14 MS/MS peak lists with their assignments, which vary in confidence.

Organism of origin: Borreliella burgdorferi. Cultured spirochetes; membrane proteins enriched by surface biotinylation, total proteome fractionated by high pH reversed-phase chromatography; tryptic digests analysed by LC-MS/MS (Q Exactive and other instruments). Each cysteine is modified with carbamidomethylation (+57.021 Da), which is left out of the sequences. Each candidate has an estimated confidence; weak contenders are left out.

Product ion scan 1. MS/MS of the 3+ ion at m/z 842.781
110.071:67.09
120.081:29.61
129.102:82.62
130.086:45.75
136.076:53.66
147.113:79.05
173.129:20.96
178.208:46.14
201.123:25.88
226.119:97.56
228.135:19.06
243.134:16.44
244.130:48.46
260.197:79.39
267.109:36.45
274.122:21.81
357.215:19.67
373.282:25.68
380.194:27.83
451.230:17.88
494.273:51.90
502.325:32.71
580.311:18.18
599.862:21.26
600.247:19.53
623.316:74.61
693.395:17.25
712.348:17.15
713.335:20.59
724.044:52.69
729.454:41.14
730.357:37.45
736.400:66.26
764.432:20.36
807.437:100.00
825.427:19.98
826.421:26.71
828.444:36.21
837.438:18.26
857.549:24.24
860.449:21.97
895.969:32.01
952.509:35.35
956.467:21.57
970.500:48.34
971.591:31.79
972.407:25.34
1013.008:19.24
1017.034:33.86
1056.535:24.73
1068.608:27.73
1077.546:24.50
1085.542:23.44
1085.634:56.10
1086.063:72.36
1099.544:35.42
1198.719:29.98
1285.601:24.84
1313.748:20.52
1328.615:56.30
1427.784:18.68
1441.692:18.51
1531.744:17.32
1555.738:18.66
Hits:
#1 (ac)-SLIHEIAYENDINNKNIEILK picked at isotope +1 - 0.90
Stretches of unproven order: S1-L2, Y8-E9, N16-I17
Peaks accounted for: 110.071 Imm-H; 129.102 y1-H2O; 130.086 y1-NH3; 136.076 Imm-Y; 147.113 y1; 243.134 b2; 260.197 y2; 373.282 y3; 380.194 internal IHE; 451.230 internal HEIA; 502.325 y4; 599.862 y10 2+; 712.348 b12-NH3 2+; 724.044 y18 3+; 729.454 y6; 857.549 y7; 860.449 y14 2+; 895.969 y15 2+; 952.509 y16 2+; 971.591 y8; 1017.034 y17 2+; 1068.608 y9-NH3; 1085.634 y9; 1198.719 y10; 1313.748 y11; 1427.784 y12

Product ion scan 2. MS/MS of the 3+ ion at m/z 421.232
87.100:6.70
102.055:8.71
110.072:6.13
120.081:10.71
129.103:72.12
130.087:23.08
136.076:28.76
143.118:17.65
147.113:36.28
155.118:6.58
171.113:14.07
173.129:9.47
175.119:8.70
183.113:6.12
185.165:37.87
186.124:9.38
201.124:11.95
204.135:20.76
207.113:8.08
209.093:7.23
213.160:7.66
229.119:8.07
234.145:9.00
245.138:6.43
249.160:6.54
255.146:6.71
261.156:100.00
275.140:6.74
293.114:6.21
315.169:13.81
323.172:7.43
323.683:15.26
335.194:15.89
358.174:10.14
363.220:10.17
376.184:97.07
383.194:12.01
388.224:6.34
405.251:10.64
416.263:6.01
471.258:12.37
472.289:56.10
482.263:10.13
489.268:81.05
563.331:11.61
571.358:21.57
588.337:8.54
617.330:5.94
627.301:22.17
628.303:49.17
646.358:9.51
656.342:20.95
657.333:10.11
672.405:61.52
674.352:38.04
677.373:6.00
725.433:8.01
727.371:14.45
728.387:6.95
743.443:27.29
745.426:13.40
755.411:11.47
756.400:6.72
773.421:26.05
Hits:
#1 KTNKVN(deam)SLN(deam)NK - 0.65
#2 KTN(deam)KVNSLN(deam)NK - 0.10
#3 KTNKVNSLN(deam)NK picked at isotope +1 - 0.10
A deamidated peptide is hard to tell from a heavier isotope of the unmodified one.
Peaks accounted for for the leading candidate: 129.103 y1-H2O; 130.087 y1-NH3; 147.113 y1; 245.138 y4 2+; 261.156 y2; 358.174 y3-H2O; 376.184 y3; 471.258 y4-H2O; 472.289 b4; 489.268 y4; 571.358 b5; 745.426 a7; 755.411 b7-H2O; 773.421 b7

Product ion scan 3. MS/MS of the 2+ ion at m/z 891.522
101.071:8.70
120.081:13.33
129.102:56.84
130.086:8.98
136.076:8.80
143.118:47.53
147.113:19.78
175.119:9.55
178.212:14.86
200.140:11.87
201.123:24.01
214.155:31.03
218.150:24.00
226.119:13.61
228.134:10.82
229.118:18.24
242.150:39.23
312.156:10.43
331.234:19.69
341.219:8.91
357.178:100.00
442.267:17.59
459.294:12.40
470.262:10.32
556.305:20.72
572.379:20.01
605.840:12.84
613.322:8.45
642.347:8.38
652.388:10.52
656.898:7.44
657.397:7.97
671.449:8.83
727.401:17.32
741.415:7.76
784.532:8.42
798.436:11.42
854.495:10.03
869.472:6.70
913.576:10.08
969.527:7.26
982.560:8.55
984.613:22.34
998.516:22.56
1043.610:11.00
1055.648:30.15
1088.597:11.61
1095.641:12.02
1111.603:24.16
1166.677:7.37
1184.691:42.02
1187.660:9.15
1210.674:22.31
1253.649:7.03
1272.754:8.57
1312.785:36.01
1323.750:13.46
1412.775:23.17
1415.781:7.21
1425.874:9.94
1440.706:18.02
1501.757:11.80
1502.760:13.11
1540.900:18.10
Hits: not identified

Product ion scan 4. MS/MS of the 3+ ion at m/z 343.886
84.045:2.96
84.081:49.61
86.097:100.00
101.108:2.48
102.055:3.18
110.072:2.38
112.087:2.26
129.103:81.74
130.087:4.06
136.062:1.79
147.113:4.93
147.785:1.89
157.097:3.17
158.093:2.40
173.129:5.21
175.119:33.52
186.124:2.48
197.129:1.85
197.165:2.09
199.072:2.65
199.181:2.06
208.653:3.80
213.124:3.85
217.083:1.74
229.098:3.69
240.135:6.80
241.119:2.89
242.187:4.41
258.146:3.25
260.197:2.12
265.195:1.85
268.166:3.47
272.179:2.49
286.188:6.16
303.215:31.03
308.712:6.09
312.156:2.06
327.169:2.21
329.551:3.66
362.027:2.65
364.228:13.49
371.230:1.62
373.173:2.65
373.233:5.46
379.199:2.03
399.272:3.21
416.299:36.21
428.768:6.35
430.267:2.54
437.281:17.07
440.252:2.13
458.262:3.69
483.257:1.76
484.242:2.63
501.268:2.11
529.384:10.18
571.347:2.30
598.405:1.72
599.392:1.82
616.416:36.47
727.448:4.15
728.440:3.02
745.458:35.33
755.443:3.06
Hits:
#1 (ac)-LKESIIKR picked at isotope +1 - 0.90
Stretches of unproven order: none
Peaks accounted for: 84.045 Imm-E-H2O; 84.081 Imm-K-NH3; 86.097 Imm-L/I; 101.108 Imm-K; 102.055 Imm-E; 112.087 Imm-R-NH3; 158.093 y1-NH3; 175.119 y1; 199.072 internal ES-H2O; 208.653 y3 2+; 217.083 internal ES; 240.135 internal KE-H2O; 242.187 internal IK; 258.146 internal KE; 265.195 y4 2+; 286.188 y2-NH3; 303.215 y2; 308.712 y5 2+; 364.228 y6-H2O 2+; 373.233 y6 2+; 399.272 y3-NH3; 416.299 y3; 428.768 y7-NH3 2+; 437.281 y7 2+; 458.262 internal KESI; 529.384 y4; 598.405 y5-H2O; 599.392 y5-NH3; 616.416 y5; 727.448 y6-H2O; 728.440 y6-H2O isotope; 745.458 y6

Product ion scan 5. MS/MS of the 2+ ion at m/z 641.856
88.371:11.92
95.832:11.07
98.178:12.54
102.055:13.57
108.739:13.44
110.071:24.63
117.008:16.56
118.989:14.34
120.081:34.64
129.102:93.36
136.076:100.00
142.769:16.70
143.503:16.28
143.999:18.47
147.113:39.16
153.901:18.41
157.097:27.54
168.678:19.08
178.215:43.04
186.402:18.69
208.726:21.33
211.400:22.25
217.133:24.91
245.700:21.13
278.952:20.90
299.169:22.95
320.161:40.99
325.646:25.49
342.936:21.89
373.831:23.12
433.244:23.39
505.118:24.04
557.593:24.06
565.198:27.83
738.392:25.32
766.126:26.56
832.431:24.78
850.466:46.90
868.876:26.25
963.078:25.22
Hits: unidentified

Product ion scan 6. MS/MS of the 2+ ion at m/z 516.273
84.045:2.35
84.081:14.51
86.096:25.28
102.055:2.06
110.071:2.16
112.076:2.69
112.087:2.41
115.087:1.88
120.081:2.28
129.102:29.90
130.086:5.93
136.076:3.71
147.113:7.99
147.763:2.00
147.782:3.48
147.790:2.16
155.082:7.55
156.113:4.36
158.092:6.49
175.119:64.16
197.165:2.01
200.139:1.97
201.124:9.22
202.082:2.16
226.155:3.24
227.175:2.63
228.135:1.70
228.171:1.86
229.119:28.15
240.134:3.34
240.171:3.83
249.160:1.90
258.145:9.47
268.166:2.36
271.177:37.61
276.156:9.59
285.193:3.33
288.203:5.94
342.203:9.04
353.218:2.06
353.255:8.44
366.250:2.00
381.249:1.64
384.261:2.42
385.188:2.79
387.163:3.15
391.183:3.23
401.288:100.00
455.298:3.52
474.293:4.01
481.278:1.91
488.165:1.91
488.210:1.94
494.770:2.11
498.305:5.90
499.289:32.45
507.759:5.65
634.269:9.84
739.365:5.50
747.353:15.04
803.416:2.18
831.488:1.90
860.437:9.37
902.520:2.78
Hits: no reliable match

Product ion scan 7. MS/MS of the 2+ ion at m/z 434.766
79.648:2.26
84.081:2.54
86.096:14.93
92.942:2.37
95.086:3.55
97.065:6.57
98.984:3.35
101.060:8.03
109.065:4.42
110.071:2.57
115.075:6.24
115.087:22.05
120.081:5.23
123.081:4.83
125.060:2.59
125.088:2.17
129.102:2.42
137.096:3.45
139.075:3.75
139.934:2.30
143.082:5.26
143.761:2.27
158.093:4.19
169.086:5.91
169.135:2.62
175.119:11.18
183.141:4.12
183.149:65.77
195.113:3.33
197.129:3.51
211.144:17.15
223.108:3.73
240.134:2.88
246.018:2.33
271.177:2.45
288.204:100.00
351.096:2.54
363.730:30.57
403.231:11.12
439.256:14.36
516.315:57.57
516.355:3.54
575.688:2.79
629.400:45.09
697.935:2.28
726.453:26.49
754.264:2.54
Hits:
#1 (ac)-VPIIDIR picked at isotope +1 - 0.90
Stretches of unproven order: none
Peaks accounted for: 86.096 Imm-L/I; 158.093 y1-NH3; 175.119 y1; 211.144 a2; 271.177 y2-NH3; 288.204 y2; 363.730 y6 2+; 403.231 y3; 439.256 internal PIID; 516.315 y4; 629.400 y5; 726.453 y6

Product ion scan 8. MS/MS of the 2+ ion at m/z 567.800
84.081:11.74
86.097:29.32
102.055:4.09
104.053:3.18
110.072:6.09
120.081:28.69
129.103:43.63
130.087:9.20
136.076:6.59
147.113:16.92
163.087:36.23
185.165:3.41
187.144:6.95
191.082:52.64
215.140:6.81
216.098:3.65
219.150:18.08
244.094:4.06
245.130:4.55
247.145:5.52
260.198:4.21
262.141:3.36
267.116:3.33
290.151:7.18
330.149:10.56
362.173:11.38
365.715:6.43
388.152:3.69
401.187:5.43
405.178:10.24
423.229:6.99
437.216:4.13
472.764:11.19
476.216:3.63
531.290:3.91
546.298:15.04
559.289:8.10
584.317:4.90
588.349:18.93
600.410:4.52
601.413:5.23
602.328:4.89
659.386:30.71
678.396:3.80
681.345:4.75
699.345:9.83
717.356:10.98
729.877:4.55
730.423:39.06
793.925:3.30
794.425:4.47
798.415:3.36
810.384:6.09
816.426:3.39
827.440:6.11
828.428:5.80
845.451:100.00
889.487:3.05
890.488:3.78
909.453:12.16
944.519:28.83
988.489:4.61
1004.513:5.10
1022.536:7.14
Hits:
#1 (ac)-FVDAAGRIDK picked at isotope +1 - 0.90
Stretches of unproven order: G6-I8
Peaks accounted for: 84.081 Imm-K-NH3; 86.097 Imm-L/I; 120.081 Imm-F; 129.103 y1-H2O; 130.087 y1-NH3; 147.113 y1; 262.141 y2; 365.715 y7 2+; 423.229 y8 2+; 472.764 y9 2+; 588.349 y5; 659.386 y6; 730.423 y7; 827.440 y8-H2O; 828.428 y8-NH3; 845.451 y8; 944.519 y9

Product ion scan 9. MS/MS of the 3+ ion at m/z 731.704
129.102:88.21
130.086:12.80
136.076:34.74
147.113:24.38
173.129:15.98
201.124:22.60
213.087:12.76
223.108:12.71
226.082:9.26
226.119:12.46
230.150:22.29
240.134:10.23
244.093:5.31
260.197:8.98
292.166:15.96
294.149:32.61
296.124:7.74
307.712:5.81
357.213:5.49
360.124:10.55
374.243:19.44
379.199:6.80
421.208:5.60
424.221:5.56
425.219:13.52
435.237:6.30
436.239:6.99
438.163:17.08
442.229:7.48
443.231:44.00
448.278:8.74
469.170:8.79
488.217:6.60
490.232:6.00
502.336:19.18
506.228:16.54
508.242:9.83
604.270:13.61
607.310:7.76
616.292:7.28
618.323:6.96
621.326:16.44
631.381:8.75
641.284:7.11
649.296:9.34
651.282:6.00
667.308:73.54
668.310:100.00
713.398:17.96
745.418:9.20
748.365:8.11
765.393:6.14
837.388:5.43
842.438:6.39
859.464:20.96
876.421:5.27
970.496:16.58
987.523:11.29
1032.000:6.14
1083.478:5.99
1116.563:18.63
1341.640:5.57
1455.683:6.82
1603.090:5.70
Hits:
#1 ISYKEVNNQEQNNEKNLK picked at isotope +1 - 0.90
Stretches of unproven order: I1-S2, Y3-E5, V6-Q9
Peaks accounted for: 129.102 y1-H2O; 130.086 y1-NH3; 136.076 Imm-Y; 147.113 y1; 173.129 a2; 201.124 b2; 260.197 y2; 357.213 y3-NH3; 374.243 y3; 379.199 internal SYK; 421.208 internal YKE; 502.336 y4; 508.242 internal SYKE; 621.326 b5; 631.381 y5; 745.418 y6; 842.438 y7-NH3; 859.464 y7; 970.496 y8-NH3; 987.523 y8; 1116.563 y9; 1341.640 y11-NH3; 1455.683 y12-NH3

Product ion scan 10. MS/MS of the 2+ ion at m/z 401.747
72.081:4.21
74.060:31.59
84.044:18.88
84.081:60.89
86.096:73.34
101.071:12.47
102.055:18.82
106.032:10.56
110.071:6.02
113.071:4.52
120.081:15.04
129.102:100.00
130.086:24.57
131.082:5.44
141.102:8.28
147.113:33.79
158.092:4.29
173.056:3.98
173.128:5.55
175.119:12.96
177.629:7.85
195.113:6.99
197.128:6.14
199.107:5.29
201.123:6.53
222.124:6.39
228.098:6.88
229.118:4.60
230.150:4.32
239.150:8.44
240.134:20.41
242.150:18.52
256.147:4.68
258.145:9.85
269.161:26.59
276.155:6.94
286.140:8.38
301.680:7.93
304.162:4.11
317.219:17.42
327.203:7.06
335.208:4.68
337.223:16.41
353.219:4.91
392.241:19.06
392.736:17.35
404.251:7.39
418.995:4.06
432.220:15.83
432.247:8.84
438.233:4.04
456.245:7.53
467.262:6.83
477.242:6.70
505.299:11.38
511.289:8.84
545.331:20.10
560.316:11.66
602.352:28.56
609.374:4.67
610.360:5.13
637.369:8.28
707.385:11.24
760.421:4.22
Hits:
#1 KQIN(deam)LGK picked at isotope +1 - 0.99
Stretches of unproven order: K1-Q2, L5-G6
Peaks accounted for: 84.044 Imm-Q-NH3; 84.081 Imm-K-NH3; 86.096 Imm-L/I; 101.071 Imm-Q; 129.102 y1-H2O; 130.086 y1-NH3; 147.113 y1; 239.150 b2-H2O; 240.134 b2-NH3; 286.140 internal N(deam)LG; 317.219 y3; 353.219 b3-NH3; 392.241 precursor-H2O 2+; 392.736 precursor-NH3 2+; 432.247 y4; 467.262 b4-H2O; 545.331 y5; 637.369 b6-H2O

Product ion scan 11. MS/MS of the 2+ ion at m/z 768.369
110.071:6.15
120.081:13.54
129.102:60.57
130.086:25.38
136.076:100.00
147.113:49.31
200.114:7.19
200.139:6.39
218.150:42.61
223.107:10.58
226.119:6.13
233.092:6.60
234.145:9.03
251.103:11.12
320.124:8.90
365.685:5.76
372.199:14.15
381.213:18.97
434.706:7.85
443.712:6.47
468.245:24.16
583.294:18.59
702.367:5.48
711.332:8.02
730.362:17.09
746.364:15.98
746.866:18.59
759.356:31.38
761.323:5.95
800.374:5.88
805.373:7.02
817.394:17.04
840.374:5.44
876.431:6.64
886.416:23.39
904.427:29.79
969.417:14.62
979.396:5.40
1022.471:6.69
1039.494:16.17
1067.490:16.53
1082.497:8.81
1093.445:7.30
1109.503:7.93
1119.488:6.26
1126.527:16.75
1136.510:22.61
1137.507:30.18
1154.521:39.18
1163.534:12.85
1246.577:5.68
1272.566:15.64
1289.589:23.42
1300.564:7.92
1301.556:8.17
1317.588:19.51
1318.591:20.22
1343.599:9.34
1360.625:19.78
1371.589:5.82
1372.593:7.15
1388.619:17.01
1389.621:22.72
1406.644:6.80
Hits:
#1 (ac)-RATPN(deam)FSSYSYAK picked at isotope +1 - 0.98
Stretches of unproven order: R1-P4
Peaks accounted for: 120.081 Imm-F; 129.102 y1-H2O; 130.086 y1-NH3; 136.076 Imm-Y; 147.113 y1; 200.139 y2-H2O; 218.150 y2; 223.107 internal SY-CO; 233.092 internal SY-H2O; 251.103 internal SY; 365.685 b6 2+; 381.213 y3; 443.712 b8-H2O 2+; 468.245 b4; 583.294 b5; 702.367 a6; 730.362 b6; 759.356 precursor-NH3 2+; 800.374 b7-NH3; 805.373 y7; 817.394 b7; 876.431 a8; 886.416 b8-H2O; 904.427 b8; 1039.494 a9; 1067.490 b9; 1126.527 a10; 1136.510 b10-H2O; 1137.507 b10-NH3; 1154.521 b10; 1289.589 a11; 1300.564 b11-NH3; 1301.556 b11-NH3 isotope; 1317.588 b11; 1318.591 y12-H2O; 1360.625 a12; 1371.589 b12-NH3; 1372.593 b12-NH3 isotope; 1388.619 b12; 1389.621 b12 isotope

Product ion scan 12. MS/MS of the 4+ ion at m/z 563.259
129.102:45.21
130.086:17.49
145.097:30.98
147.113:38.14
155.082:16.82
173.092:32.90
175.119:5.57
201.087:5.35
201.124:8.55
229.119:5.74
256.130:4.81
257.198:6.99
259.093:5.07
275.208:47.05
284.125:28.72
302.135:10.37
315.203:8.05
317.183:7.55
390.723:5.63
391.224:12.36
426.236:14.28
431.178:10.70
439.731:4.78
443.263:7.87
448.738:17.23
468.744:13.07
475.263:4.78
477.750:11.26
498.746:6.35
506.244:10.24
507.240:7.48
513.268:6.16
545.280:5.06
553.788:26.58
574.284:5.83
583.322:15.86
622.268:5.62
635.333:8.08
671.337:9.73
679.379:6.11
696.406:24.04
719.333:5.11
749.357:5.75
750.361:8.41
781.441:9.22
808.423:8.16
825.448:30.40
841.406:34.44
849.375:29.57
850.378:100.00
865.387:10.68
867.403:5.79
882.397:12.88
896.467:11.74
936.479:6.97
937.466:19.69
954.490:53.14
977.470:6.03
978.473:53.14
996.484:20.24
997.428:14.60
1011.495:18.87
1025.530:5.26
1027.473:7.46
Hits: no confident match

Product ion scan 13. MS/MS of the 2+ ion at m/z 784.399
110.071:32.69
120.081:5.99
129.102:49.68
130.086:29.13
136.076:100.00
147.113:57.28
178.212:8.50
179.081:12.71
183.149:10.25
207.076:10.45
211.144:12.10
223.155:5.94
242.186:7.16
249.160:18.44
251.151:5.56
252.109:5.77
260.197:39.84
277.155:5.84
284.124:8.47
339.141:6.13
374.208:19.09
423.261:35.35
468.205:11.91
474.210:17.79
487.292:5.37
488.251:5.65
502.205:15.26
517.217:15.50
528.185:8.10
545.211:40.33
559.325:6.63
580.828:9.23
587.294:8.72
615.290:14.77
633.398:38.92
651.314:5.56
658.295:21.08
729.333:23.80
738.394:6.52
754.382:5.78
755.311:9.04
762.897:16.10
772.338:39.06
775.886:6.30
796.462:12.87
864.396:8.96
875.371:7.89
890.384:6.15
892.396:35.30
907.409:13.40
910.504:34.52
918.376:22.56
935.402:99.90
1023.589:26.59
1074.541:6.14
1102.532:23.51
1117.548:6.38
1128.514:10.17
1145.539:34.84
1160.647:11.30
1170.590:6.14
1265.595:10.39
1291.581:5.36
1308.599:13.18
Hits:
#1 (ac)-YSN(deam)HINYPIYIK - 0.90
Stretches of unproven order: Y1-N3, P8-I9
Peaks accounted for: 110.071 Imm-H; 129.102 y1-H2O; 130.086 y1-NH3; 136.076 Imm-Y; 147.113 y1; 183.149 internal PI-CO; 211.144 internal PI; 223.155 internal HI-CO; 242.186 y2-H2O; 249.160 internal IY-CO; 251.151 internal HI; 260.197 y2; 277.155 internal IY; 374.208 internal YPI; 423.261 y3; 468.205 b7 2+; 487.292 internal PIYI; 488.251 internal INYP; 580.828 y9 2+; 633.398 y5; 755.311 b6-NH3; 772.338 b6; 775.886 precursor-NH3 2+; 796.462 y6; 907.409 a7; 910.504 y7; 918.376 b7-NH3; 935.402 b7; 1023.589 y8; 1117.548 a9; 1128.514 b9-NH3; 1145.539 b9; 1160.647 y9; 1291.581 b10-NH3; 1308.599 b10

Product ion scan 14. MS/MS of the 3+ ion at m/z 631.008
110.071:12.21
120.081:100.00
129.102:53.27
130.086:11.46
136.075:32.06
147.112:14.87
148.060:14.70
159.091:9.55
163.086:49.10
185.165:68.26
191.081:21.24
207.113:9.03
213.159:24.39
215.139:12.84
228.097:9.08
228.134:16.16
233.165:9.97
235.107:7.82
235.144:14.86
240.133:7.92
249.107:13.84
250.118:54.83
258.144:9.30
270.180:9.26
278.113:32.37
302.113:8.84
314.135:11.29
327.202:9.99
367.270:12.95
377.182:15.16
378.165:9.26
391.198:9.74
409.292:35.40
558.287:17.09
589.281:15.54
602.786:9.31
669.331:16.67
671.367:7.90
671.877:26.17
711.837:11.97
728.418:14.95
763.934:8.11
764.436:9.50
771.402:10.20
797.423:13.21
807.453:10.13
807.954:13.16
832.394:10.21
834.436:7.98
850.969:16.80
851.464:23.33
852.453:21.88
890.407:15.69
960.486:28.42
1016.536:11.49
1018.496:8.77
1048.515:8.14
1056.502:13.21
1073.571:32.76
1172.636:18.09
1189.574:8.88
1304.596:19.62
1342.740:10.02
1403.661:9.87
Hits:
#1 (ac)-FSSALGLVLYKHEQQK picked at isotope +1 - 0.99
Stretches of unproven order: G6-L7, H12-Q15
Peaks accounted for: 110.071 Imm-H; 120.081 Imm-F; 129.102 y1-H2O; 130.086 y1-NH3; 136.075 Imm-Y; 147.112 y1; 258.144 y2-NH3; 270.180 internal GLV; 669.331 y5; 671.367 b12-NH3 2+; 671.877 y11 2+; 728.418 y12 2+; 763.934 y13 2+; 764.436 y13 2+ isotope; 797.423 y6; 807.453 y14 2+; 807.954 y14 2+ isotope; 850.969 y15 2+; 851.464 y15 2+ isotope; 960.486 y7; 1073.571 y8; 1172.636 y9; 1342.740 y11